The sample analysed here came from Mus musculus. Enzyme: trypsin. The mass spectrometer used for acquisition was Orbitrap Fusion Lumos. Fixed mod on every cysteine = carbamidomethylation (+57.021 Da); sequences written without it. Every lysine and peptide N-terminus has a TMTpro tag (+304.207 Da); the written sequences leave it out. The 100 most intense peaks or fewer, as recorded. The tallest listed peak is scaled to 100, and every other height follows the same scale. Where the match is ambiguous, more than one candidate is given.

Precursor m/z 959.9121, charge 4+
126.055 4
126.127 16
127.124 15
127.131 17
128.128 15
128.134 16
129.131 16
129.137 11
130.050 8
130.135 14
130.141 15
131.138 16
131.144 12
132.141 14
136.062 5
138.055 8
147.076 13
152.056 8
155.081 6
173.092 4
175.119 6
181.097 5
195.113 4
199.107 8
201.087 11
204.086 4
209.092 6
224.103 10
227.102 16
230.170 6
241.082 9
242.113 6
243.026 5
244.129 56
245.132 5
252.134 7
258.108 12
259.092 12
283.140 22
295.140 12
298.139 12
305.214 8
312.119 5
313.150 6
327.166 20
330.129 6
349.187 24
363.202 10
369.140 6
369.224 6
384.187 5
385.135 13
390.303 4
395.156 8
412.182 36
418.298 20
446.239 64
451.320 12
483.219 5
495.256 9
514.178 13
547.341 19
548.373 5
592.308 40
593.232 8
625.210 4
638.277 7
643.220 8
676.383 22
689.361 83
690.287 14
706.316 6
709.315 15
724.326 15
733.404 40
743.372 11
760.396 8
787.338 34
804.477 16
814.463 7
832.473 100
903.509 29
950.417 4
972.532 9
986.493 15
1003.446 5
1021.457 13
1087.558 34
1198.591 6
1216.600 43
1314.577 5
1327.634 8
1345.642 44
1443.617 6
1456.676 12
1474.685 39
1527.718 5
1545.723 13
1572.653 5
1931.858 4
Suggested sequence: LEEGVAS[Phospho]DEEEAEGAEPGSAPGQEPEAPPPAT[Phospho]PQ, probability 99%
PTMs: phosphorylation on S7 and phosphorylation on T32
Elemental formula: C149[13C]7H241N37[15N]2O69P2
Monoisotopic mass: 3835.6199 Da
Mass error: -0.2 ppm
Share of listed intensity explained: 76%
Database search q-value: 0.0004
From protein: Myosin-14 (Myh14, Q6URW6)
Protein positions: 1967-2000
Taxon: Mus musculus
Observed mass: 3835.619 Da
Order not shown by the fragments: S7-E9, A12-A27, P30-T32
Annotation: 126.127 reporter | 127.124 reporter | 127.131 reporter | 128.128 reporter | 128.134 reporter | 129.131 reporter | 129.137 reporter | 130.135 reporter | 130.141 reporter | 131.138 reporter | 131.144 reporter | 132.141 reporter | 147.076 y1 | 155.081 internal-PG | 173.092 internal-EA-28 | 195.113 internal-PP | 201.087 internal-EA | 224.103 internal-PGS-18 | 227.102 y2-17 | 241.082 internal-EE-18 | 242.113 internal-PGS | 244.129 y2 | 245.132 y2 M+1 | 258.108 internal-QE | 259.092 internal-EE | 283.140 internal-PGQ | 298.139 internal-AEP | 305.214 cleaved tag | 312.119 internal-EEA-18 | 313.150 internal-PGSA | 327.166 y3-98 | 330.129 internal-EEA | 363.202 internal-APPP | 390.303 a1 | 412.182 internal-PGQE | 418.298 b1 | 495.256 y5-98 | 547.341 b2 | 592.308 y6-98 | 593.232 y5 | 638.277 internal-PGQEPE | 676.383 b3 | 689.361 y7-98 | 690.287 y6 | 733.404 b4 | 760.396 y8-98 | 787.338 y7 | 804.477 a5 | 814.463 b5-18 | 832.473 b5 | 903.509 b6 | 972.532 b7-98 | 986.493 y10-98 | 1087.558 b8-98 | 1216.600 b9-98 | 1314.577 b9 | 1345.642 b10-98 | 1443.617 b10 | 1474.685 b11-98 | 1545.723 b12-98 | 1572.653 b11 | 1931.858 b16-98